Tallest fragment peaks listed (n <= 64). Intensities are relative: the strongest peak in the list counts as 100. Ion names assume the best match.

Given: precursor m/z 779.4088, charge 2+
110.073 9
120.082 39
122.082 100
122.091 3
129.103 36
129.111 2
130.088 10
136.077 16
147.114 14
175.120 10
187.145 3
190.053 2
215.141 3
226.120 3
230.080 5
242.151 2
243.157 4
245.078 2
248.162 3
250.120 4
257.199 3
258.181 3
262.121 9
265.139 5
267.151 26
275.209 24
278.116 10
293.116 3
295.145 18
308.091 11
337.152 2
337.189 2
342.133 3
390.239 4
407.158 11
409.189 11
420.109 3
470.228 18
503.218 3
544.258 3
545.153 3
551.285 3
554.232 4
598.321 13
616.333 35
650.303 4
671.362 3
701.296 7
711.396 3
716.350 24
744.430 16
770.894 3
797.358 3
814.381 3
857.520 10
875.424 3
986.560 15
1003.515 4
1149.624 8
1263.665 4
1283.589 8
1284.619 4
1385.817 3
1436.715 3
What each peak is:
147.114,y1
275.209,y2
390.239,y3
616.333,y5
744.430,y6
857.520,y7
986.560,y8
1149.624,y9
1263.665,y10
295.145,b2
409.189,b3
701.296,b5
814.381,b6
1283.589,b10
129.103,y1-H2O
130.088,y1-NH3
257.199,y2-H2O
258.181,y2-NH3
598.321,y5-H2O
797.358,b6-NH3
267.151,a2
770.894,precursor-NH3²⁺
245.078,internal ED
250.120,internal NY-CO
262.121,internal FN
278.116,internal NY
293.116,internal YE
342.133,internal PED
407.158,internal NYE
470.228,internal KPED
554.232,internal FNYE
120.082,Imm-F
136.077,Imm-Y
Likeliest peptide: FFNYEIKPEDKK - almost certain
Formula: C74H108N16O21 | Precursor mass error: +10.0 ppm | Intensity explained: 62% | Cleavages seen: 9 of 11 | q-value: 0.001 | Measured neutral mass: 1556.803 Da | Termini: one end was not made by the enzyme

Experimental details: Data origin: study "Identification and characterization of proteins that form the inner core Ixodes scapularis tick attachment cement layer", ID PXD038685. The study covers Ixodes scapularis and Oryctolagus cuniculus. Digestion enzyme: trypsin. The data come from Q Exactive HF.